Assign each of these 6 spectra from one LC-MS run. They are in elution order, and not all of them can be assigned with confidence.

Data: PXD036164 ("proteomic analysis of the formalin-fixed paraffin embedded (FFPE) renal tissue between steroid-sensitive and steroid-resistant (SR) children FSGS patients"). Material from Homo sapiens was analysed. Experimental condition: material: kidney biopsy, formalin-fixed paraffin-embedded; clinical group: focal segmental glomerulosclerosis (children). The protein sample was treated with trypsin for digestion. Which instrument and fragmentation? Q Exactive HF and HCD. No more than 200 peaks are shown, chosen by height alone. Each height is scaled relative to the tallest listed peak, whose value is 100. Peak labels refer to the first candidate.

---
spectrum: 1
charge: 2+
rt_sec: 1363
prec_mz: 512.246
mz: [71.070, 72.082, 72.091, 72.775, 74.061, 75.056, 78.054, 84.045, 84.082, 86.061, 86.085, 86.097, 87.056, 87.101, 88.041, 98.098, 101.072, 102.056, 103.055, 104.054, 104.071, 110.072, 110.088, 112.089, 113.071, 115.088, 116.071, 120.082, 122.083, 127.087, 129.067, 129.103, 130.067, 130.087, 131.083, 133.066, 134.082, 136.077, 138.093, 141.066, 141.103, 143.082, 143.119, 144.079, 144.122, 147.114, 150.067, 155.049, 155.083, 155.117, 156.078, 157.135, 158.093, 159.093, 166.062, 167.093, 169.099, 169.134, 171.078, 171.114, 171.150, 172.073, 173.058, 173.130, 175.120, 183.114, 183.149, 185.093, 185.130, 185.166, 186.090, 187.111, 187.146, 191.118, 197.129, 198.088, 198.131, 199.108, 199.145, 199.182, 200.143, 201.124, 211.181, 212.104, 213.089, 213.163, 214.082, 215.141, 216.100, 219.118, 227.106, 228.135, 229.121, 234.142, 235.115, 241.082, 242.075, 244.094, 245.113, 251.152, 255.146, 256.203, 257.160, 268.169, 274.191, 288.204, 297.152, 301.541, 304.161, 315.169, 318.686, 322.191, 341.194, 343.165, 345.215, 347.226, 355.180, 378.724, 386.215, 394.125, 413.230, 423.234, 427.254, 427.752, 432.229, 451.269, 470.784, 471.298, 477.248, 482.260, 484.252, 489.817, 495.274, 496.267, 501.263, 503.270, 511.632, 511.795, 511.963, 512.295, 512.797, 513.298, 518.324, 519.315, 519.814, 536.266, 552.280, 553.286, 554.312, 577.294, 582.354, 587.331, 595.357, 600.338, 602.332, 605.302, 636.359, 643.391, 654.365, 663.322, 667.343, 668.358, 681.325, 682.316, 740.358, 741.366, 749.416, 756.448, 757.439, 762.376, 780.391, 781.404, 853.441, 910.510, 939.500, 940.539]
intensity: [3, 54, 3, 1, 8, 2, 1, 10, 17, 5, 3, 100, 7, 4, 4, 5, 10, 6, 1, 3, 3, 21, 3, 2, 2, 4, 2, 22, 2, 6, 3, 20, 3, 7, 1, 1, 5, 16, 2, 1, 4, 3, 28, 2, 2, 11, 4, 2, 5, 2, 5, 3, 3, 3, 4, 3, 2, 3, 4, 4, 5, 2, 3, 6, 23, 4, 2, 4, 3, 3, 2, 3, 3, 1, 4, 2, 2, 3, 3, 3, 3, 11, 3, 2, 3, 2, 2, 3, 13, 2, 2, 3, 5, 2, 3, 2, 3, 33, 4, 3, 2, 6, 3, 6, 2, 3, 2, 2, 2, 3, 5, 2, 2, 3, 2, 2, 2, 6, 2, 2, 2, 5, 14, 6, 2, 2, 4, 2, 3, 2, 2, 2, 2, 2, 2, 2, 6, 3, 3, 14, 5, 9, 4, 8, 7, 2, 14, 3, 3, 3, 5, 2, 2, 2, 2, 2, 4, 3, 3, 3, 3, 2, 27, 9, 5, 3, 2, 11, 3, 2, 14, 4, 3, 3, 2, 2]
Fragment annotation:
175.120  y1 +R
322.191  y2 +F
423.234  y3 +T
552.280  y4 +E
681.325  y5 +E
780.391  y6 +V
173.058  b2 +(+27.99)-SG
244.094  b3 +A
343.165  b4 +V
158.093  y1-NH3
663.322  y5-H2O
762.376  y6-H2O
155.049  b2-H2O
88.041  a1
216.100  a3
315.169  a4
228.135  internal GAV
72.082  immonium V
74.061  immonium T
84.045  immonium E-H2O
102.056  immonium E
120.082  immonium F
553.286  y4 isotope
Likeliest peptide: (+27.99)-SGAVEETFR (prob. 0.80)

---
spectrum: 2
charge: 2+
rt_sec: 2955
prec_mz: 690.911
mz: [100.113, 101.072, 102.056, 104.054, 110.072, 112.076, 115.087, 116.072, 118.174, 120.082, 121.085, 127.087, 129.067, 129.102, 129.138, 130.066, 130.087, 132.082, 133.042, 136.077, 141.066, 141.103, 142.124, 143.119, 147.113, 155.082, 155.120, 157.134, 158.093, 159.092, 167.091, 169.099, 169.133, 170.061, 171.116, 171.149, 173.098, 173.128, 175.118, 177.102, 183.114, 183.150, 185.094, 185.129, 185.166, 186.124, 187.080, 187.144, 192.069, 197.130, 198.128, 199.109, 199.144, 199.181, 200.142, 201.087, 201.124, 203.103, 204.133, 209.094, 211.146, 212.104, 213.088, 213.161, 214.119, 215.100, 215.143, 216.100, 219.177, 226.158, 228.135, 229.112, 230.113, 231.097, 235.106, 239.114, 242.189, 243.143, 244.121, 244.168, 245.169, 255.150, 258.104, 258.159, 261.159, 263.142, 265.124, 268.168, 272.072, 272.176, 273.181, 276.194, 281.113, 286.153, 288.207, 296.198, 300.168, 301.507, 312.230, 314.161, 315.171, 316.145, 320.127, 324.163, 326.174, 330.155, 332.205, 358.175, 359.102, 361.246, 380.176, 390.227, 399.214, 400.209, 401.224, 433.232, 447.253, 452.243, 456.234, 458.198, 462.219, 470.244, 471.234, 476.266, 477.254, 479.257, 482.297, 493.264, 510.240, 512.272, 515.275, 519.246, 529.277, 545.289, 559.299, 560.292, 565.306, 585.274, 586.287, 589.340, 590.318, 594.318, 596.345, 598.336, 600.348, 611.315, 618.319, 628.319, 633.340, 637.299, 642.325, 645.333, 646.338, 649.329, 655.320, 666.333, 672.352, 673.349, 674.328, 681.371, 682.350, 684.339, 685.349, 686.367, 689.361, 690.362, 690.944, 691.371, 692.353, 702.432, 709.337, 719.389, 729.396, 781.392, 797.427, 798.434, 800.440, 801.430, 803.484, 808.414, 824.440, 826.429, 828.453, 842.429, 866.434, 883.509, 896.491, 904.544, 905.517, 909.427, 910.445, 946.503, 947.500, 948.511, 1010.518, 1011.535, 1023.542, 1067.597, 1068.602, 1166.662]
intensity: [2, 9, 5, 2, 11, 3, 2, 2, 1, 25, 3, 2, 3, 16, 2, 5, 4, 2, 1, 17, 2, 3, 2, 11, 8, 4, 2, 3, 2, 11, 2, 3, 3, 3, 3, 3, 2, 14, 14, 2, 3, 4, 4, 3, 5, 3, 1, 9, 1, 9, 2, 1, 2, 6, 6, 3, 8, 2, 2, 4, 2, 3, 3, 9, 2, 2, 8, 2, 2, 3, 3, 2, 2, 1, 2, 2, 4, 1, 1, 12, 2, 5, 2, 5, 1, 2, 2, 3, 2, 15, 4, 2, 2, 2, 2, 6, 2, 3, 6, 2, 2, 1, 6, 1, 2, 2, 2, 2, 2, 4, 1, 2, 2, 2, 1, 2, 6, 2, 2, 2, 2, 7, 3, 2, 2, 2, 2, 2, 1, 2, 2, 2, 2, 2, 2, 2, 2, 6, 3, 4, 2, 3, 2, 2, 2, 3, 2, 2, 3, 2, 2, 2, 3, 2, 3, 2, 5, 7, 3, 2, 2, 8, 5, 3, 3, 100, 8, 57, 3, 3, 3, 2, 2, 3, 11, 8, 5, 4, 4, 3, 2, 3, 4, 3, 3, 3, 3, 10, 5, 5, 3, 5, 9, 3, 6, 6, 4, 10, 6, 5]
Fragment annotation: no ion series assigned
Likeliest peptide: unidentified

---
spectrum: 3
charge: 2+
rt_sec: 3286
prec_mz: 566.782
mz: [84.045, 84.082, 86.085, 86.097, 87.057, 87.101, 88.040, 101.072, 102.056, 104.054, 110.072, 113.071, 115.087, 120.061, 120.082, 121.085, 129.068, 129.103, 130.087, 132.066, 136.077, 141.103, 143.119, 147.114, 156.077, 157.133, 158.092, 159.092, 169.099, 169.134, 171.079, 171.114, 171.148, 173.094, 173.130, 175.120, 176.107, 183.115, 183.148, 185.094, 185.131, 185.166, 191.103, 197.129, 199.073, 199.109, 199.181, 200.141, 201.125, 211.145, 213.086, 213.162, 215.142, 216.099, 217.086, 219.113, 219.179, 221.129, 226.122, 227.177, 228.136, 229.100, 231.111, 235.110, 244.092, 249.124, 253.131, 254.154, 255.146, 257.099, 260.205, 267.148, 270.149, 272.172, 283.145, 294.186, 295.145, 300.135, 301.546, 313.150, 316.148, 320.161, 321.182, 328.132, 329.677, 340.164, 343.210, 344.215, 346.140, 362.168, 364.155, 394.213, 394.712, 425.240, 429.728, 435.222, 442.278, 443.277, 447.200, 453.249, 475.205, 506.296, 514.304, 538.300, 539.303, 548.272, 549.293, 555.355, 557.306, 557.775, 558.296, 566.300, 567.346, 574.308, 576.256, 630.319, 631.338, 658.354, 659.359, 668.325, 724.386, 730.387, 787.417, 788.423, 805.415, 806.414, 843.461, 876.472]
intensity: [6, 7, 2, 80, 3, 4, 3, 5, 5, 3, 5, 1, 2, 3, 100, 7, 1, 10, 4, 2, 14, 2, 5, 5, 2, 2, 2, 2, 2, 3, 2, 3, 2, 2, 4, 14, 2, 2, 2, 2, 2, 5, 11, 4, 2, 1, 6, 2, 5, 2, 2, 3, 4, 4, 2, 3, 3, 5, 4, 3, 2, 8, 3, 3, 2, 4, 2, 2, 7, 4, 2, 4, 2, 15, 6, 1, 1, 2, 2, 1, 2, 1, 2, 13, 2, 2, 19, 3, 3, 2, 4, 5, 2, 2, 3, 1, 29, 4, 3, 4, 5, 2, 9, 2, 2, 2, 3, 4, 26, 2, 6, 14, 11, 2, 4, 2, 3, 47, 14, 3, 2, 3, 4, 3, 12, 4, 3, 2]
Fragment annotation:
175.120  y1 +R
272.172  y2 +P
343.210  y3 +A
442.278  y4 +V
557.306  y5 +D
658.354  y6 +T
329.677  y6++
805.415  y7 +F
876.472  y8 +A
257.099  b2 +C(+39.99)L
328.132  b3 +A
475.205  b4 +F
576.256  b5 +T
158.092  y1-NH3
255.146  y2-NH3
270.149  y5-H2O++
787.417  y7-H2O
394.213  y7-H2O++
429.728  y8-H2O++
229.100  a2
300.135  a3
557.775  precursor-H2O++
141.103  internal AP-CO
143.119  internal VA-CO
169.099  internal AP
171.114  internal VA
219.113  internal AF
221.129  internal FT-CO
249.124  internal FT
320.161  internal AFT
86.097  immonium L/I
88.040  immonium D
120.082  immonium F
87.101  immonium L/I isotope
121.085  immonium F isotope
344.215  y3 isotope
394.712  y7-H2O++ isotope
443.277  y4 isotope
659.359  y6 isotope
788.423  y7-H2O isotope
806.414  y7 isotope
Likeliest peptide: C(+39.99)LAFTDVAPR (prob. 0.75)

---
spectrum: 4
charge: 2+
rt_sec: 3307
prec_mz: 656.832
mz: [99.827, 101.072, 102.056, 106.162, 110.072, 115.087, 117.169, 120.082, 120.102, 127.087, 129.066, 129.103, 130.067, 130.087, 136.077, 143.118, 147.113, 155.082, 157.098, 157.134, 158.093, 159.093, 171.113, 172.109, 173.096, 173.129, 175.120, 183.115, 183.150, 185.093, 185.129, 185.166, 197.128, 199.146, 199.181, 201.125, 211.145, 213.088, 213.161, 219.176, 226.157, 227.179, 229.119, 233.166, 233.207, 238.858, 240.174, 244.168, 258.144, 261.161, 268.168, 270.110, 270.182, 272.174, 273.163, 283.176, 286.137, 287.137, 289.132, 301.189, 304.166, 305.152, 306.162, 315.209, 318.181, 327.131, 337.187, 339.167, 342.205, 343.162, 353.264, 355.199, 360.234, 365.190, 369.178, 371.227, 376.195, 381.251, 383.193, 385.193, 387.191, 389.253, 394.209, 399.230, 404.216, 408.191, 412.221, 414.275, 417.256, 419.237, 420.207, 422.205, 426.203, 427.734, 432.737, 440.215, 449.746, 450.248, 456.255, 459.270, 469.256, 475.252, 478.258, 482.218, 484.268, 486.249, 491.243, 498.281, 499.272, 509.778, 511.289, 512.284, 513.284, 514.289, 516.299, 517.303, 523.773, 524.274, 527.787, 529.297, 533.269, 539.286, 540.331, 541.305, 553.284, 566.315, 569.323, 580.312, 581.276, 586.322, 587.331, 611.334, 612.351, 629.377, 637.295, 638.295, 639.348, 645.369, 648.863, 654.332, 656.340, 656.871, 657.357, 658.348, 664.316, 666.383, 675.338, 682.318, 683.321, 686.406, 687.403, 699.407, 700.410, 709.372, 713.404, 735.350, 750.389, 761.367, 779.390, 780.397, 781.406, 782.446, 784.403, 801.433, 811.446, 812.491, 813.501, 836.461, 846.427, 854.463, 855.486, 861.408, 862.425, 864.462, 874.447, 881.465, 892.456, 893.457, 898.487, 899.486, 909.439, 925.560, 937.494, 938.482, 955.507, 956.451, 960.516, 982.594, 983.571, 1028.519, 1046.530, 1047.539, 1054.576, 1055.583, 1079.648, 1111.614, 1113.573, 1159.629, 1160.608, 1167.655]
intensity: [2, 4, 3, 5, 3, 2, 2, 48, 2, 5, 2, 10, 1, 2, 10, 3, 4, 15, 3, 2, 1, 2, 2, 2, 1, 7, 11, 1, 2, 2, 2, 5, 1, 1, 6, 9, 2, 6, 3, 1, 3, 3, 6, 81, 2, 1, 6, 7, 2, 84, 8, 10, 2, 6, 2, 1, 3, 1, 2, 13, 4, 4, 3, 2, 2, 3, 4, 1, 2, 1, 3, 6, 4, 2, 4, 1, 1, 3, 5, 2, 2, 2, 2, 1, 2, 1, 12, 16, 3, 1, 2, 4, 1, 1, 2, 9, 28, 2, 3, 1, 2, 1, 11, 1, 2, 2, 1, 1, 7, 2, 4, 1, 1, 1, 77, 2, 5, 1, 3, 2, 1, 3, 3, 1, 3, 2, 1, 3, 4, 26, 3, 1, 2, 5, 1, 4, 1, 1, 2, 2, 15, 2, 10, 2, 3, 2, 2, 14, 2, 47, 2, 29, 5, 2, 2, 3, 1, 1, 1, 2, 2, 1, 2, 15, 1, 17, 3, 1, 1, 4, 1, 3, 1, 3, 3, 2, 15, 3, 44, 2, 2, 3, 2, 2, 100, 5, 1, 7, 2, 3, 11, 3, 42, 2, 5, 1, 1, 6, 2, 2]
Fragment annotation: no ion series assigned
Likeliest peptide: no reliable match

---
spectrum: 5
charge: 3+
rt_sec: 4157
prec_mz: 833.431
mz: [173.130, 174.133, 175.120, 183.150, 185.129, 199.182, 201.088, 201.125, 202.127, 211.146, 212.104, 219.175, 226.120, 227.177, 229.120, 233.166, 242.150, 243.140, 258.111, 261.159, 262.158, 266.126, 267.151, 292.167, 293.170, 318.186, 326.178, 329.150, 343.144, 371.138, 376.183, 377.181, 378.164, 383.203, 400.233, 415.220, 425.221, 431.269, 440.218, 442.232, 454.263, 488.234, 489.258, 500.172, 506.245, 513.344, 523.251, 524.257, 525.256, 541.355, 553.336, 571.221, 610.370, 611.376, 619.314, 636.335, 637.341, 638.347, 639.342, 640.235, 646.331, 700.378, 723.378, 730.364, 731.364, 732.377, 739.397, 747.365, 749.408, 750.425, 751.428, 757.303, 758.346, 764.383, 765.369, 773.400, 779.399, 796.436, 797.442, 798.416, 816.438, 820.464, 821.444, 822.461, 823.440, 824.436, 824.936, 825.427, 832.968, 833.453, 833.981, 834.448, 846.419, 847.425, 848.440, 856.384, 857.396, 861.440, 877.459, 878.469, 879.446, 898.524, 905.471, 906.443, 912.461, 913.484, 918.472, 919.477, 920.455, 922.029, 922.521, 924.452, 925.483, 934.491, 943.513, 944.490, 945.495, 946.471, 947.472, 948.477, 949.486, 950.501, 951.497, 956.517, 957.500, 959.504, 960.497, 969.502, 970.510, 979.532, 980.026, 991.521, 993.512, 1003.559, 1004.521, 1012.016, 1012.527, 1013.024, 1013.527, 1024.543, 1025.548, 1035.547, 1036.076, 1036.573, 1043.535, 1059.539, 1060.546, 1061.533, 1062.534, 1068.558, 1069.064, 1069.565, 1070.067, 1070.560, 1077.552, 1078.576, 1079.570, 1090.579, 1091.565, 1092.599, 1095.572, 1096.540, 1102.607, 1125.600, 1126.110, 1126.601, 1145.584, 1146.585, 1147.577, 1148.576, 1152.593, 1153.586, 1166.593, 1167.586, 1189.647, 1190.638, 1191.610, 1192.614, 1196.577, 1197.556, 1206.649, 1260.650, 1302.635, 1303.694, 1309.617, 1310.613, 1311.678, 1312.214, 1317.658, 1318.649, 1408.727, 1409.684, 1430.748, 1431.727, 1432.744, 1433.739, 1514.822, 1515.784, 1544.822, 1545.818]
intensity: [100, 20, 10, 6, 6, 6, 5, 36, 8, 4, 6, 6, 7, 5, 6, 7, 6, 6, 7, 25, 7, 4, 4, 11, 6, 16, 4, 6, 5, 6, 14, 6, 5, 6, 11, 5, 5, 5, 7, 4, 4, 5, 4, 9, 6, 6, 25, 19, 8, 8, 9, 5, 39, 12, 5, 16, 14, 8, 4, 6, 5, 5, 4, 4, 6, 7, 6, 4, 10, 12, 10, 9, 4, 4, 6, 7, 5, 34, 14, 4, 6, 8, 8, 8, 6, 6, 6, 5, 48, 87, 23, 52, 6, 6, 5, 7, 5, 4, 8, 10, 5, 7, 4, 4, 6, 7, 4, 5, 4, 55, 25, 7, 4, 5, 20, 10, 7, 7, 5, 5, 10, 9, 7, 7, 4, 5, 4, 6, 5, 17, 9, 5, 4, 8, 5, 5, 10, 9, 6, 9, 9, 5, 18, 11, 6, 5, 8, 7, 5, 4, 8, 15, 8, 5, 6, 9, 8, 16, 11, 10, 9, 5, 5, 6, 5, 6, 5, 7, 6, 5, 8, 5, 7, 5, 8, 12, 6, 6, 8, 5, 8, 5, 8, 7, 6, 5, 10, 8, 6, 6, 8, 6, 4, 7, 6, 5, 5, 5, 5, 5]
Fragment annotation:
175.120  y1 +R
400.233  y3 +PQ
610.370  y5 +PL
796.436  y7 +GE
943.513  y8 +F
1090.579  y9 +F
1189.647  y10 +V
1514.822  y13 +PDI
500.172  b4
757.303  b7 +TGV
856.384  b8 +V
1309.617  b12
1408.727  b13 +V
383.203  y3-NH3
779.399  y7-NH3
925.483  y8-H2O
700.378  y12-H2O++
749.408  y13-NH3++
640.235  b6-H2O
611.376  y5 isotope
797.442  y7 isotope
1310.613  b12 isotope
Likeliest peptide: C(+39.99)PVC(+57.02)TGVVKPDIVFFGEPLPQR (prob. 0.70)

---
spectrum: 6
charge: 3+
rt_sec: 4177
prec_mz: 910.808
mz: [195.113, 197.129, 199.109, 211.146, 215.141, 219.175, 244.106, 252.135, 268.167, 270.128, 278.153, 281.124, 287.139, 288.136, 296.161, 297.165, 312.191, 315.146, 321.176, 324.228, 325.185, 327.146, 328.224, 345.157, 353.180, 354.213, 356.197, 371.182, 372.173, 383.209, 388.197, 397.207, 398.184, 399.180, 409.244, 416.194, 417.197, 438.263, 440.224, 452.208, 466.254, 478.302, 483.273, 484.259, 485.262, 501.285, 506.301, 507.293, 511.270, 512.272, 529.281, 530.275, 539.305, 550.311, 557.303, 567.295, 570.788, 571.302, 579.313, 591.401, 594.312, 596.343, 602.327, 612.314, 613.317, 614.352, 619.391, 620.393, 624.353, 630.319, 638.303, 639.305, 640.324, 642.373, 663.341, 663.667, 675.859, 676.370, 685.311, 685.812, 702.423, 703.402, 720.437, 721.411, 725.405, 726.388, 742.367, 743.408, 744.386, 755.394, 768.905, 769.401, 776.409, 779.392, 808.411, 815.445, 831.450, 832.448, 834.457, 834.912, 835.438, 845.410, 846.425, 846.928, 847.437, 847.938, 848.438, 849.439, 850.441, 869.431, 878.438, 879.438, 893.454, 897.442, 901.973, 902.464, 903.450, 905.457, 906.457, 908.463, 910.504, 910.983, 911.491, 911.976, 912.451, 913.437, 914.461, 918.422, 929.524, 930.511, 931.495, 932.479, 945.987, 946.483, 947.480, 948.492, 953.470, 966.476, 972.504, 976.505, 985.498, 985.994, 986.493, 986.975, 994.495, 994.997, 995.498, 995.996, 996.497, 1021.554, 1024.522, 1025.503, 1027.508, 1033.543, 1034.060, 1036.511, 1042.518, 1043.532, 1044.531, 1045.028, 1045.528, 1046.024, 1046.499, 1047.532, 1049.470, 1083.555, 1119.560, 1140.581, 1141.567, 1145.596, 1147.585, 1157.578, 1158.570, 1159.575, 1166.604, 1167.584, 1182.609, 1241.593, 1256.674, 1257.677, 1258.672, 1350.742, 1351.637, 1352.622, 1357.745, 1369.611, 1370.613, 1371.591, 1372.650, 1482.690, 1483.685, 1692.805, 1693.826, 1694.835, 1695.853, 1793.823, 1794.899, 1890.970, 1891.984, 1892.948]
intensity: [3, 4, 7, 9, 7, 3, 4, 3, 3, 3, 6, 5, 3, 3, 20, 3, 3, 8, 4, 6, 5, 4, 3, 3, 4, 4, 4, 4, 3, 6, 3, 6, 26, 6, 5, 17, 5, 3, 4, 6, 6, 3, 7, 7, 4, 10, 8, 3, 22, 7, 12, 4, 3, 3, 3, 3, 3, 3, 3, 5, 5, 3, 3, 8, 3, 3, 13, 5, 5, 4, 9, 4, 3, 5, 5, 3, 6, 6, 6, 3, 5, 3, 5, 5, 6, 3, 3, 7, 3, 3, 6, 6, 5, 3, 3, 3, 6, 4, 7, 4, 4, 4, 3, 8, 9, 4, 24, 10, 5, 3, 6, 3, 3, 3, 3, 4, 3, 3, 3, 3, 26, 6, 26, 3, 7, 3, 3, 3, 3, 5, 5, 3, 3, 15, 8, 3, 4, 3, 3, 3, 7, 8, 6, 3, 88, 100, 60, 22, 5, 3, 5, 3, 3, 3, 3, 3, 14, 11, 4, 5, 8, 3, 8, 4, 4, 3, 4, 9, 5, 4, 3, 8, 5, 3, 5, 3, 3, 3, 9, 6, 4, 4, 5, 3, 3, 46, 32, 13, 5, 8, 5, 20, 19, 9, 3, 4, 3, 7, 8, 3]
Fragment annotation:
321.176  y3 +SSK
638.303  y5 +WM
848.438  y7 +PL
1042.518  y8 +H(+57.02)
1369.611  y11 +PDD
685.311  y11++
1482.690  y12 +I
846.928  y14++ +PI
897.442  y15++ +T
1890.970  y16 +P
945.987  y16++
994.495  y17++ +P
315.146  b3 +AGW
416.194  b4 +T
529.281  b5 +I
642.373  b6 +I
743.408  b7 +T
1024.522  y8-H2O
1025.503  y8-NH3
1351.637  y11-H2O
1352.622  y11-NH3
985.498  y17-H2O++
1036.511  y18-NH3++
398.184  b4-H2O
511.270  b5-H2O
624.353  b6-H2O
725.405  b7-H2O
388.197  a4
501.285  a5
195.113  internal PP
197.129  internal TI-H2O
199.109  internal TP
211.146  internal PI
215.141  internal TI
278.153  internal TPP-H2O
288.136  internal WT
296.161  internal TPP
312.191  internal ITP
324.228  internal PII
327.146  internal GWT-H2O
328.224  internal TII
345.157  internal GWT
397.207  internal TPPT
409.244  internal ITPP
506.301  internal PPTPI
297.165  internal TPP isotope
417.197  b4 isotope
512.272  b5-H2O isotope
639.305  y5 isotope
685.812  y11++ isotope
849.439  y7 isotope
850.441  y7 2nd isotope
985.994  y17-H2O++ isotope
986.493  y17-H2O++ 2nd isotope
994.997  y17++ isotope
995.498  y17++ 2nd isotope
995.996  y17++ 3rd isotope
1370.613  y11 isotope
1483.685  y12 isotope
1891.984  y16 isotope
Likeliest peptide: AGWTIITPPTPIIPDDH(+57.02)PLWMSSK (prob. 0.70)